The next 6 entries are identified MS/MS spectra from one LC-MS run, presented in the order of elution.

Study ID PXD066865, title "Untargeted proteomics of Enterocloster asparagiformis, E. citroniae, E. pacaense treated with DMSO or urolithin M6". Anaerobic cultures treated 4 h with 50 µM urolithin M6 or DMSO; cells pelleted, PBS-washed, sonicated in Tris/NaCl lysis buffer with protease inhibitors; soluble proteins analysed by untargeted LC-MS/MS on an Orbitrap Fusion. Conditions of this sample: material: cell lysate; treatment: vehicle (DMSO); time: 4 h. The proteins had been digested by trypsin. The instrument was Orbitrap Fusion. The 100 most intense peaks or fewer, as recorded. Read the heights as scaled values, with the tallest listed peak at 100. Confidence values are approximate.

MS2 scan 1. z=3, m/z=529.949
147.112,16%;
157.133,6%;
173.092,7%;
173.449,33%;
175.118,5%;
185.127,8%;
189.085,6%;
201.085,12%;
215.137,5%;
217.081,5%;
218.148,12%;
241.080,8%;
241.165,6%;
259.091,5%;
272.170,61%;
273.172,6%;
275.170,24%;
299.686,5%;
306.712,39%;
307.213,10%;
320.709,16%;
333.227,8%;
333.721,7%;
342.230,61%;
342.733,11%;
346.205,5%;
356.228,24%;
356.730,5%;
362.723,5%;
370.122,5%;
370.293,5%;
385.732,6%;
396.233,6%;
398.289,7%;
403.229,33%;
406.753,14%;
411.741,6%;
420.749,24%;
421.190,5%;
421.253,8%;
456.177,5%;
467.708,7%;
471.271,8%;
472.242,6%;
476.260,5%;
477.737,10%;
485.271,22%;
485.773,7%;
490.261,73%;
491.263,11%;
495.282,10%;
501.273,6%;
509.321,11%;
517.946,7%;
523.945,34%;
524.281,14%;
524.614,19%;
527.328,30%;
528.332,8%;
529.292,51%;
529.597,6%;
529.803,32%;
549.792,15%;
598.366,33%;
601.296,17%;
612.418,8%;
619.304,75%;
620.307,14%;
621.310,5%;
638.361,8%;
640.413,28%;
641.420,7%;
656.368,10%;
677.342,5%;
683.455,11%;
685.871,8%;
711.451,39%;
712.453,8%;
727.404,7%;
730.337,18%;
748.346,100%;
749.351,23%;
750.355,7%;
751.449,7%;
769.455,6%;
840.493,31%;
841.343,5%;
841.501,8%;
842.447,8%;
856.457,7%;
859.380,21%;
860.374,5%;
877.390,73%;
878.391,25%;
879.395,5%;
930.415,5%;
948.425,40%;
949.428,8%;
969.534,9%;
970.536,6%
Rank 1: RKIELAEEESGAGAK
Assignment confidence: confident, 99%
Competing matches: nothing close
Modified residues: none; Calculated monoisotopic mass: 1586.8264 Da; Intensity explained: 66%; Protein: S1 RNA-binding domain-containing protein (ABID13_001865, A0A3E2VE16); Organism: Enterocloster citroniae; Measured neutral mass: 1586.825 Da
Ions assigned:
y1 147.112
internal LA-28 157.133
internal AE-28 173.092
internal LA 185.127
internal ES-28 189.085
internal AE 201.085
internal ES 217.081
y2 218.148
internal EE-18 241.080
internal EE 259.091
y3 275.170
b5(2+) 320.709
y4 346.205
b6(2+) 356.228
b6(2+)+i 356.730
a3 370.293
b3 398.289
y5 403.229
b7-18(2+) 411.741
b7(2+) 420.749
b7(2+)+i 421.253
b8(2+) 485.271
b8(2+)+i 485.773
y6 490.261
y6+i 491.263
b4-18 509.321
parent-18(3+) 523.945
parent-18(3+)+i 524.281
parent-18(3+)+2i 524.614
b4 527.328
b4+i 528.332
b9(2+) 549.792
y7-18 601.296
a5 612.418
y7 619.304
y7+i 620.307
y7+2i 621.310
b5 640.413
b5+i 641.420
a6 683.455
b6 711.451
b6+i 712.453
y8-18 730.337
y8 748.346
y8+i 749.351
y8+2i 750.355
b7 840.493
b7+i 841.501
y9-18 859.380
y9 877.390
y9+i 878.391
y9+2i 879.395
y10-18 930.415
y10 948.425
y10+i 949.428
b8 969.534
b8+i 970.536

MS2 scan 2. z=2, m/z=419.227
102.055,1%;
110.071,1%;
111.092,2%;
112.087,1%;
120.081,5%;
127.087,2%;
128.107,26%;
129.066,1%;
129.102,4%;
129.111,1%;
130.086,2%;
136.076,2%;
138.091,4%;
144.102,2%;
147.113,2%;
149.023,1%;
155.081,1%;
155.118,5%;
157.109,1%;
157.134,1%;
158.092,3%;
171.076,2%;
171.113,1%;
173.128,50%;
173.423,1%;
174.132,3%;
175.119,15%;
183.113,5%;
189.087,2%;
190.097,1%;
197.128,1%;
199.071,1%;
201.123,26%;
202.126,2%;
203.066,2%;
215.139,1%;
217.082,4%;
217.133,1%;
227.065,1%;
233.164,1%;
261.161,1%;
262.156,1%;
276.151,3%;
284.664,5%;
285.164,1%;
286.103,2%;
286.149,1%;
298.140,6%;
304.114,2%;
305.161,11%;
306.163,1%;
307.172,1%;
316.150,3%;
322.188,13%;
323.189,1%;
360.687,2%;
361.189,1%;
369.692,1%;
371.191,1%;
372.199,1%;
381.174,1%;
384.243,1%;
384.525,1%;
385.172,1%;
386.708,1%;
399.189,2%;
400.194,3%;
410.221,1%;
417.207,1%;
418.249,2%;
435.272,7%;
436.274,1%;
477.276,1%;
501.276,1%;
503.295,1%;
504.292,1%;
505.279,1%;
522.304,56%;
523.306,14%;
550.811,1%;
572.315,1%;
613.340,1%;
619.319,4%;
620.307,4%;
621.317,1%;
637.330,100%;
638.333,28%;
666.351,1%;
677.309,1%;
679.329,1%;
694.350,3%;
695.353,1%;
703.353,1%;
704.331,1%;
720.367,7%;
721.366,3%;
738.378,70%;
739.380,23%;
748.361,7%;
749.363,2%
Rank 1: VTDSLFR
Assignment confidence: confident, 99%
Competing matches: nothing close
Modified residues: none; Calculated monoisotopic mass: 836.4392 Da; Intensity explained: 81%; Protein: Creatininase (CLOSTASPAR_00801, C0CV00); Organism: [Clostridium] asparagiforme; Measured neutral mass: 836.439 Da
Ions assigned:
immonium R-17 112.087
immonium F 120.081
y1-18 157.109
y1-17 158.092
a2 173.128
a2+i 174.132
y1 175.119
b2-18 183.113
internal TD-28 189.087
internal TD-18 199.071
b2 201.123
b2+i 202.126
internal DS 203.066
internal TD 217.082
internal LF-28 233.164
internal LF 261.161
internal TDS-18 286.103
b3-18 298.140
internal TDS 304.114
y2-17 305.161
y2-17+i 306.163
b3 316.150
y2 322.188
y2+i 323.189
y6-18(2+) 360.687
y6-18(2+)+i 361.189
y6(2+) 369.692
b4-18 385.172
parent-18(2+) 410.221
y3 435.272
y3+i 436.274
y4-18 504.292
y4-17 505.279
y4 522.304
y4+i 523.306
y5-18 619.319
y5-17 620.307
y5 637.330
y5+i 638.333
y6-18 720.367
y6-18+i 721.366
y6 738.378
y6+i 739.380

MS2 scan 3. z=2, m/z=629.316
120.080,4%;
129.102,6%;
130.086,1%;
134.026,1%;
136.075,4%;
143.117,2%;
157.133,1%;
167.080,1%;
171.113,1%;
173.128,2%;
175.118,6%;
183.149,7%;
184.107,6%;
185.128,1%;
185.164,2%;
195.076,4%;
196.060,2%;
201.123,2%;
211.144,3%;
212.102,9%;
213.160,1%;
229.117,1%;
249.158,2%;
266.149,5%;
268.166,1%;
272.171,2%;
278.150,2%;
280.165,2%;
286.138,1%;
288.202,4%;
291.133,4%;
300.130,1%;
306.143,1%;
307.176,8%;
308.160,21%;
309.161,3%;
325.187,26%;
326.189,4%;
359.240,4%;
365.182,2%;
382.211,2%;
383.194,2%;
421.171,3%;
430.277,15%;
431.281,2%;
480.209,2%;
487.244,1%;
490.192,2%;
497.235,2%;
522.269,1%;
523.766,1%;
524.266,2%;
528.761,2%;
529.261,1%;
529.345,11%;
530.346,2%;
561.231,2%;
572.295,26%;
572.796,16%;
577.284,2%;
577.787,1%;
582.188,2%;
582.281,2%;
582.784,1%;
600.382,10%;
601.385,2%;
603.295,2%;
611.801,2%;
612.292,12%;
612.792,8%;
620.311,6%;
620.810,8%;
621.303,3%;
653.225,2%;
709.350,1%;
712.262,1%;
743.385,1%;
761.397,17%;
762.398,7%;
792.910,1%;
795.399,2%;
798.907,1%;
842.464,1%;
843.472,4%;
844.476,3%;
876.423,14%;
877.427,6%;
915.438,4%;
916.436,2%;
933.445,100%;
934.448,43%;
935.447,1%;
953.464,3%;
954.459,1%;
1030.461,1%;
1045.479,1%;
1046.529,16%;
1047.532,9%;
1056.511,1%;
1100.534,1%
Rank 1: NPIGDC[+58.0055]AVAALR
Assignment confidence: probable, 90%
Competing matches: nothing close
Measured neutral mass: 1256.617 Da
Ions assigned:
internal IG-28 143.117
internal AL-28 157.133
internal IG 171.113
y1 175.118
internal PI-28 183.149
a2 184.107
internal AL 185.128
b2-17 195.076
internal PI 211.144
b2 212.102
internal PIG 268.166
internal IGD 286.138
y2 288.202
b3-18 307.176
b3-17 308.160
b3-17+i 309.161
b3 325.187
b3+i 326.189
y3 359.240
b4-17 365.182
b4 382.211
internal PIGD 383.194
y4 430.277
y4+i 431.281
b5-17 480.209
b5 497.235
y10(2+) 523.766
y10(2+)+i 524.266
y5 529.345
y5+i 530.346
y11(2+) 572.295
y11(2+)+i 572.796
y6 600.382
y6+i 601.385
parent-18(2+) 620.311
parent-18(2+)+i 620.810
b7-17 712.262
y7 761.397
y7+i 762.398
y8 876.423
y8+i 877.427
y9-18 915.438
y9-18+i 916.436
y9 933.445
y9+i 934.448
y9+2i 935.447
y10 1046.529
y10+i 1047.532

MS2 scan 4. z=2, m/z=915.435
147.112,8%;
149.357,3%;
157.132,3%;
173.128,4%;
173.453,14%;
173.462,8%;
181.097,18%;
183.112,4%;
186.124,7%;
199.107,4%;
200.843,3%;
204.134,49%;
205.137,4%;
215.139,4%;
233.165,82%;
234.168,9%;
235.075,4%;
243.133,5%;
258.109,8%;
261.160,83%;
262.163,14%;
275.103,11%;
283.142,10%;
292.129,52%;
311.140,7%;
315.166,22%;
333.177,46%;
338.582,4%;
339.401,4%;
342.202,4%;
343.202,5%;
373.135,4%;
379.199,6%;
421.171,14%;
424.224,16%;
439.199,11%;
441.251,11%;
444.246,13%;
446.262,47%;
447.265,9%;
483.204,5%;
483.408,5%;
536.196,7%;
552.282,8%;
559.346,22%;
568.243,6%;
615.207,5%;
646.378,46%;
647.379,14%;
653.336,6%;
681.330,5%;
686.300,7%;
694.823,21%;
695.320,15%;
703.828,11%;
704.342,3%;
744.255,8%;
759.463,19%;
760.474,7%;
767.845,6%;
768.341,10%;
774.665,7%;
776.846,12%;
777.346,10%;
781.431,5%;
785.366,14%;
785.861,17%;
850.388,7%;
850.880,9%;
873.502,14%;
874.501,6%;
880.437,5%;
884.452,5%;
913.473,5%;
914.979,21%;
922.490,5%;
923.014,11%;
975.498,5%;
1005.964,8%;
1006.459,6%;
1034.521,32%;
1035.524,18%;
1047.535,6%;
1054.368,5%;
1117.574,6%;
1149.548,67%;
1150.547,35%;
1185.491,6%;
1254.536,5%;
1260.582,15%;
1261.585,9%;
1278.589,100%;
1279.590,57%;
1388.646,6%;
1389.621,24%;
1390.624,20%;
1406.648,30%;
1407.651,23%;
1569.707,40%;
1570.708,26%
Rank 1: IFYQEDC[+58.0055]NLSLLEGK
Assignment confidence: probable, 90%
Competing matches: nothing close
Protein: Ketol-acid reductoisomerase (NADP(+)) (ilvC, C0D3T7); Organism: [Clostridium] asparagiforme; Measured neutral mass: 1828.855 Da
Ions assigned:
y1 147.112
y2-18 186.124
y2 204.134
y2+i 205.137
internal LE-28 215.139
a2 233.165
a2+i 234.168
internal LE 243.133
internal QE 258.109
b2 261.160
b2+i 262.163
internal FY-28 283.142
internal YQ 292.129
internal FY 311.140
y3-18 315.166
y3 333.177
internal QED 373.135
internal YQE 421.171
b3 424.224
internal FYQ 439.199
y4 446.262
y4+i 447.265
internal YQED 536.196
b4 552.282
y5 559.346
internal FYQE 568.243
y6 646.378
y6+i 647.379
b5 681.330
y12-18(2+) 694.823
y12-18(2+)+i 695.320
y12(2+) 703.828
y7 759.463
y13-17(2+) 776.846
y13-17(2+)+i 777.346
y13(2+) 785.366
y13(2+)+i 785.861
y14-17(2+) 850.388
y8 873.502
y8+i 874.501
y9 1034.521
y9+i 1035.524
y10 1149.548
y10+i 1150.547
y11-18 1260.582
y11-18+i 1261.585
y11 1278.589
y11+i 1279.590
y12-18 1388.646
y12-17 1389.621
y12-17+i 1390.624
y12 1406.648
y12+i 1407.651
y13 1569.707
y13+i 1570.708

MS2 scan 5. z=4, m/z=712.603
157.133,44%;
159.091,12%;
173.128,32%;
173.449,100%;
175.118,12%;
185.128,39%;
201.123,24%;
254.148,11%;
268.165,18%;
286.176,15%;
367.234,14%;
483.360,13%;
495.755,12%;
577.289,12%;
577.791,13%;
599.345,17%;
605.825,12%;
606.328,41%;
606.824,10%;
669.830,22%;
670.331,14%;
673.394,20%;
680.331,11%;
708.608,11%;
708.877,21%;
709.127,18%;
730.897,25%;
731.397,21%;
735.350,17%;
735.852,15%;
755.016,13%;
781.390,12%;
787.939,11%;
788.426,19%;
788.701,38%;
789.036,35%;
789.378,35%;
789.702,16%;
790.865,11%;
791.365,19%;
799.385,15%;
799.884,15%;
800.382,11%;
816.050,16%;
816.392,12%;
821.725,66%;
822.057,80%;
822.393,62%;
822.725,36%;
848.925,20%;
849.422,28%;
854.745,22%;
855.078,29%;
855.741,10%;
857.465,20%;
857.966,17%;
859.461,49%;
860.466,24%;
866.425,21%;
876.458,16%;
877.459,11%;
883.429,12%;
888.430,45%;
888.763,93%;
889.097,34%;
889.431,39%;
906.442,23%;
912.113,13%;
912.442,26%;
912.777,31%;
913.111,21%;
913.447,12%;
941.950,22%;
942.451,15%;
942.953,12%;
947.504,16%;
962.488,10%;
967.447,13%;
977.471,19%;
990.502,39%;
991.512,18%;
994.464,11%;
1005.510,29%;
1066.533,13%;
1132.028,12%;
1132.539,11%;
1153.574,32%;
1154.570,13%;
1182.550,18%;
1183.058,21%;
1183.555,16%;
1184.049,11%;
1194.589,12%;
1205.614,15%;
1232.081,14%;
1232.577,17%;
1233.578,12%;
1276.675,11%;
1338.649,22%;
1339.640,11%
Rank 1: IATVVTGDHAWVQMGQYMADQLKER
Assignment confidence: confident, 99%
Competing matches: nothing close
Modified residues: none; Calculated monoisotopic mass: 2846.3844 Da; Intensity explained: 70%; Measured neutral mass: 2846.383 Da
Ions assigned:
a2 157.133
immonium W 159.091
internal TV-28 173.128
y1 175.118
b2 185.128
internal TV 201.123
b3-18 268.165
b3 286.176
b4-18 367.234
y8(2+) 495.755
y9(2+) 577.289
y9(2+)+i 577.791
y11(2+) 669.830
y11(2+)+i 670.331
y5 673.394
y12(2+) 735.350
y12(2+)+i 735.852
y19(3+) 755.016
y6 788.426
y20(3+) 788.701
y20(3+)+i 789.036
y13-17(2+) 790.865
y13-17(2+)+i 791.365
y13(2+) 799.385
y13(2+)+i 799.884
y13(2+)+2i 800.382
y21(3+) 821.725
y21(3+)+i 822.057
y21(3+)+2i 822.393
y21(3+)+3i 822.725
y14(2+) 848.925
y14(2+)+i 849.422
y22(3+) 854.745
y22(3+)+i 855.078
y7 859.461
y7+i 860.466
b9-18 876.458
b9-18+i 877.459
y23(3+) 888.430
y23(3+)+i 888.763
y23(3+)+2i 889.097
y23(3+)+3i 889.431
y24(3+) 912.113
y24(3+)+i 912.442
y24(3+)+2i 912.777
y24(3+)+3i 913.111
y15(2+) 941.950
y15(2+)+i 942.451
y15(2+)+2i 942.953
b10-18 947.504
y16(2+) 977.471
y8 990.502
y8+i 991.512
y19(2+) 1132.028
y19(2+)+i 1132.539
y9 1153.574
y9+i 1154.570
y20(2+) 1182.550
y20(2+)+i 1183.058
y20(2+)+2i 1183.555
y20(2+)+3i 1184.049
y21(2+) 1232.081
y21(2+)+i 1232.577
y11 1338.649

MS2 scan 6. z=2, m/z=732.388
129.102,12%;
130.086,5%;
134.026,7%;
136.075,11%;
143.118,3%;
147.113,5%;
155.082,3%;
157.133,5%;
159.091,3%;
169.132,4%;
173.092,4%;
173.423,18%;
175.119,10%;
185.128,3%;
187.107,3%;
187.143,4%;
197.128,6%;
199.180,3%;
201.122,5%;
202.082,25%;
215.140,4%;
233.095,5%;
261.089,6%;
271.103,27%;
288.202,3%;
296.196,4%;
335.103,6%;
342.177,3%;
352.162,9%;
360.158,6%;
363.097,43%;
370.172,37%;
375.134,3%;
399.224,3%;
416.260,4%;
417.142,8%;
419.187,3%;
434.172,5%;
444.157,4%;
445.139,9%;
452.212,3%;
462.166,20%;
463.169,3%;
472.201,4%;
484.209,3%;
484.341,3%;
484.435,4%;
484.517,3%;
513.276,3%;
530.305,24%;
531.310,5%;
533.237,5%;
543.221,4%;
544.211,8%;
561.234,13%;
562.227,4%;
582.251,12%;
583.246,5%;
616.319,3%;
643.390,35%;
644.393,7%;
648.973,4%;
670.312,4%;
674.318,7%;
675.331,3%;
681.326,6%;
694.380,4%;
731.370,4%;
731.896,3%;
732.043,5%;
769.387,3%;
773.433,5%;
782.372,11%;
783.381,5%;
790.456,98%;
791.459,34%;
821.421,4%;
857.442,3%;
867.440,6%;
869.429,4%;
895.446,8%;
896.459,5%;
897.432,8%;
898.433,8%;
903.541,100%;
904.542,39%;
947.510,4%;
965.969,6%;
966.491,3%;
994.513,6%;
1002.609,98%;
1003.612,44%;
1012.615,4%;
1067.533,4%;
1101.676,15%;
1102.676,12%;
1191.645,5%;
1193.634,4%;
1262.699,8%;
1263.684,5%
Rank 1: SNC[+58.0055]VVIFINQLR
Assignment confidence: probable, 90%
Competing matches: nothing close
Protein: Protein RecA (recA, C0CZ21); Organism: [Clostridium] asparagiforme; Measured neutral mass: 1462.761 Da
Ions assigned:
y1 175.119
b2 202.082
internal C[+58.0055]V-28 233.095
internal C[+58.0055]V 261.089
y2 288.202
a3 335.103
internal C[+58.0055]VV 360.158
b3 363.097
internal NC[+58.0055]V 375.134
y3 416.260
a4 434.172
b4-18 444.157
b4-17 445.139
b4 462.166
b4+i 463.169
y4-17 513.276
y4 530.305
y4+i 531.310
a5 533.237
b5-18 543.221
b5-17 544.211
b5 561.234
y5 643.390
y5+i 644.393
b6 674.318
y6-17 773.433
y6 790.456
y6+i 791.459
y7 903.541
y7+i 904.542
y8 1002.609
y8+i 1003.612
y9 1101.676
y9+i 1102.676
y10 1262.699